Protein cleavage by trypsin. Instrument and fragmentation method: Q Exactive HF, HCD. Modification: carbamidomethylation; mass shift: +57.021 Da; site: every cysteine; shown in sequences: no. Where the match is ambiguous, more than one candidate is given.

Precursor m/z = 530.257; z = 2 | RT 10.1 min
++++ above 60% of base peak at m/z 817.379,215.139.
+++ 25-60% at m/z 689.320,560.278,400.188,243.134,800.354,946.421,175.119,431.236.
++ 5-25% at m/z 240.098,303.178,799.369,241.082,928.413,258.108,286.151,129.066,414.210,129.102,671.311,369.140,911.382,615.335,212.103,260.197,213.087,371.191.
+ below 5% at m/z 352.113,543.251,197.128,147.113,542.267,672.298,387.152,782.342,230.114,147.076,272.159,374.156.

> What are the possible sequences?
#1 LEQEEQQR (prob. 99%)

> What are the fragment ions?
y1 at 175.119, y2 at 303.178, y3 at 431.236, y4 at 560.278, y5 at 689.320, y6 at 817.379, y7 at 946.421, b2 at 243.134, b3 at 371.191, y2-NH3 at 286.151, y3-NH3 at 414.210, y4-H2O at 542.267, y4-NH3 at 543.251, y5-H2O at 671.311, y5-NH3 at 672.298, y6-H2O at 799.369, y6-NH3 at 800.354, y6-H2O^2 at 400.188, y7-H2O at 928.413, a2 at 215.139, int. EQ-CO at 230.114, int. EQ-H2O at 240.098, int. EQ at 258.108, int. EQE-H2O at 369.140, int. EQE at 387.152

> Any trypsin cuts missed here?
Missed cleavages: none.

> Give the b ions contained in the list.
b2 and b3.

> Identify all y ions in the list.
y1, y2, y3, y4, y5, y6 and y7.